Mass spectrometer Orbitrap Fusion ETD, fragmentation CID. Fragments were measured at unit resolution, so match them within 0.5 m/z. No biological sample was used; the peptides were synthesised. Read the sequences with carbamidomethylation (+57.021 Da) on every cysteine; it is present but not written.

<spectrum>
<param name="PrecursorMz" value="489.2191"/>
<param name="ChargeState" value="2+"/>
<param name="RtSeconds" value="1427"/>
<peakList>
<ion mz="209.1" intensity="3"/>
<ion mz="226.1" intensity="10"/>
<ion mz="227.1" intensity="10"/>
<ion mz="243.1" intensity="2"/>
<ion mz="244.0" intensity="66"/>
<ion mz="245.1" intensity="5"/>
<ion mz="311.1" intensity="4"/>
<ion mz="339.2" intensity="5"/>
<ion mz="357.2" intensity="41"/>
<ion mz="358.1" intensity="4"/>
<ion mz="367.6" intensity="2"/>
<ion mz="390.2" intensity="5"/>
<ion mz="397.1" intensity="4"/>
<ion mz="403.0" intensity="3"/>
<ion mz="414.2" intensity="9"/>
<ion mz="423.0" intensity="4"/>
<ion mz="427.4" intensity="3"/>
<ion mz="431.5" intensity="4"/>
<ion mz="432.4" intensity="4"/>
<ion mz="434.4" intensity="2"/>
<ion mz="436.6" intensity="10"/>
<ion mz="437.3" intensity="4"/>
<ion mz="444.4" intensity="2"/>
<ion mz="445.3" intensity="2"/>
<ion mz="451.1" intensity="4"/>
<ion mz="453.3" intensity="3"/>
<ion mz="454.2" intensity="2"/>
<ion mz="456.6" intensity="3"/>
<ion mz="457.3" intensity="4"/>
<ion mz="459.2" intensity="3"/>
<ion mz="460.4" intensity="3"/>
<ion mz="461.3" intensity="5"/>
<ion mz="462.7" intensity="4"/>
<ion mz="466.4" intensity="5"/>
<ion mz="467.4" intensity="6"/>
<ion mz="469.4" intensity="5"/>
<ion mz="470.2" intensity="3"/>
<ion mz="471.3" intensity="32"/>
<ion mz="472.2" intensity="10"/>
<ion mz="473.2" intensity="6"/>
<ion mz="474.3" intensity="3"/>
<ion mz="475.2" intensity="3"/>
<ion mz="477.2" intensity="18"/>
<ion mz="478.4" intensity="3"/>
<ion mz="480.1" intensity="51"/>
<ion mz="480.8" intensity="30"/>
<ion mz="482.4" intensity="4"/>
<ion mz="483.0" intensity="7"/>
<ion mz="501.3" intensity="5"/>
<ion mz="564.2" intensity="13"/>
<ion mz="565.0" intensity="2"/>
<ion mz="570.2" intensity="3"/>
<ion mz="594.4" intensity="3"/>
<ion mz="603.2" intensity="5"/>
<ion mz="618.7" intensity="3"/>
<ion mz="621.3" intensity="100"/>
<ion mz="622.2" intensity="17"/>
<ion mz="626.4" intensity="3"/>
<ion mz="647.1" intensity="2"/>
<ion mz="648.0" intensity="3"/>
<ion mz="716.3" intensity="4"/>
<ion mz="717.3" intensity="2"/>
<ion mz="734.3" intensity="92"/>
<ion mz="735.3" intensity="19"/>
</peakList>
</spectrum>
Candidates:
1. DQLGSSFHS 55%
2. NELGSSFHS 45%
More than one sequence is compatible with the scan.
Neutral mass: 976.424 Da
Peak annotations under the best match: b2-H2O (226.1); b2-NH3 (227.1); y2 (243.1); b2 (244.0); b3-H2O (339.2); b3 (357.2); b3 M+1 (358.1); y3 (390.2); b4 (414.2); y4-H2O (459.2); y4 (477.2); y4 M+1 (478.4); prec-H2O 2+ (480.1); b5 (501.3); y5 (564.2); y5 M+1 (565.0); y6-H2O (603.2); y6 (621.3); y6 M+1 (622.2); y7-H2O (716.3); y7 (734.3)